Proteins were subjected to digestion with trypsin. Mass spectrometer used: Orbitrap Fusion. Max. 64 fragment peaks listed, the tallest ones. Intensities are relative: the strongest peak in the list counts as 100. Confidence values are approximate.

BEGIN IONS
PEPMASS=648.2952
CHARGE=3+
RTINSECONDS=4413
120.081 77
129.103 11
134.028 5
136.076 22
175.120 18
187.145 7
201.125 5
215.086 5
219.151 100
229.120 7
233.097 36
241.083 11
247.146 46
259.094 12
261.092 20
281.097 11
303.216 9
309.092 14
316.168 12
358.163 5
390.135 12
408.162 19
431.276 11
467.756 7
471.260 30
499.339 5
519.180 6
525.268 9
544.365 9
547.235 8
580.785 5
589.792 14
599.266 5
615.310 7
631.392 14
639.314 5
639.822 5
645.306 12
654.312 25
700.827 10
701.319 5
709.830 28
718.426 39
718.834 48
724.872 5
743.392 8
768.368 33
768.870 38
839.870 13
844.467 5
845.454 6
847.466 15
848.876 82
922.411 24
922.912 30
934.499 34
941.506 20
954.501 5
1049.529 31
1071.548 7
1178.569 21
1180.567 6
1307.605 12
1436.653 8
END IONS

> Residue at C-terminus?
That is arginine (R).

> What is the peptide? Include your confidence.
VFC[Carboxymethyl]VEEEDSESSLQKR
Chance of being right: 99%

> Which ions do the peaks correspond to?
imm(F) at 120.081, y1 at 175.120, int(SL) at 201.125, a2 at 219.151, int(VE) at 229.120, int(C[Carboxymethyl]V-CO) at 233.097, int(EE-H2O) at 241.083, b2 at 247.146, int(EE) at 259.094, int(C[Carboxymethyl]V) at 261.092, int(FC[Carboxymethyl]-CO) at 281.097, y2 at 303.216, int(FC[Carboxymethyl]) at 309.092, int(VEE) at 358.163, int(C[Carboxymethyl]VE) at 390.135, b3 at 408.162, y3 at 431.276, y8++ at 467.756, int(C[Carboxymethyl]VEE) at 519.180, y9++ at 525.268, y4 at 544.365, y10-H2O++ at 580.785, y10++ at 589.792, y5 at 631.392, y11-H2O++ at 645.306, y11++ at 654.312, y12-H2O++ at 709.830, y6 at 718.426, y12++ at 718.834, y13++ at 768.368, y13++ isotope at 768.870, y14-H2O++ at 839.870, y7 at 847.466, y14++ at 848.876, y15++ at 922.411, y15++ isotope at 922.912, y8 at 934.499, y9 at 1049.529, y10 at 1178.569, y11 at 1307.605, y12 at 1436.653

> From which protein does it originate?
Ribosomal RNA processing protein 1 homolog B (RRP1B, Q14684), residues 384 to 399.

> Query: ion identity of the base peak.
The ion observed at m/z 219.151 is a2. It represents the first 2 residues (VF), charge 1+, minus CO.